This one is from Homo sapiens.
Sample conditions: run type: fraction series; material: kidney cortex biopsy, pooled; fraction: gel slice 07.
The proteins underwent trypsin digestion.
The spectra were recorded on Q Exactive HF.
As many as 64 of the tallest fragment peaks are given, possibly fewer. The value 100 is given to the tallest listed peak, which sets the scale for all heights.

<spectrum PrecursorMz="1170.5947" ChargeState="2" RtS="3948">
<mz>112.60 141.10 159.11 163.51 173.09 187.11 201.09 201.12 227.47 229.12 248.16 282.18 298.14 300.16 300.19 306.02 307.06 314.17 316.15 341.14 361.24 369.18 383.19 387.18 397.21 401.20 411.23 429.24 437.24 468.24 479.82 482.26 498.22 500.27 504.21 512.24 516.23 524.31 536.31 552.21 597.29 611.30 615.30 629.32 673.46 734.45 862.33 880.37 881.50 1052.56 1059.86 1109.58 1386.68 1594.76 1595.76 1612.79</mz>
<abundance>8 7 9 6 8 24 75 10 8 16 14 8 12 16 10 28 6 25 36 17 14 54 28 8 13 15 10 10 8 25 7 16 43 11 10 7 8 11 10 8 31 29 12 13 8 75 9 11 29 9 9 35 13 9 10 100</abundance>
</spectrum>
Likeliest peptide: AELSVEVPENYGGNFPLYLTK [almost certain]
Modified residues: none | Molecular formula: C108H162N24O34 | Calculated mass: 2339.1685 Da | Precursor error: +2.7 ppm | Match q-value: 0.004 | Organism: Homo sapiens | Neutral mass: 2339.175 Da | Specificity: one end was not made by the enzyme | Residues whose order the peaks leave open: A1-E2, P8-E9, N10-Y11, G13-N14, P16-L17, T20-K21
What each peak is:
1612.79 y14+
734.45 y6+
201.09 b2+
316.15 int(SVE)
1109.58 y10+
611.30 b6-H2O+
881.50 y7+
383.19 b4-H2O+
314.17 b3+
187.11 int(SV)
341.14 int(PEN)
482.26 b5-H2O+
229.12 int(VE)
401.20 b4+
361.24 y3+
248.16 y2+
629.32 b6+
1386.68 y12+
298.14 int(SVE-H2O)
500.27 b5+
524.31 y4+
1595.76 y14-NH3+
201.12 int(LS)
429.24 int(ELSV)
504.21 int(PENY)
300.19 int(LSV)
1594.76 y14-H2O+
1052.56 y9+
159.11 int(SV-CO)
173.09 a2+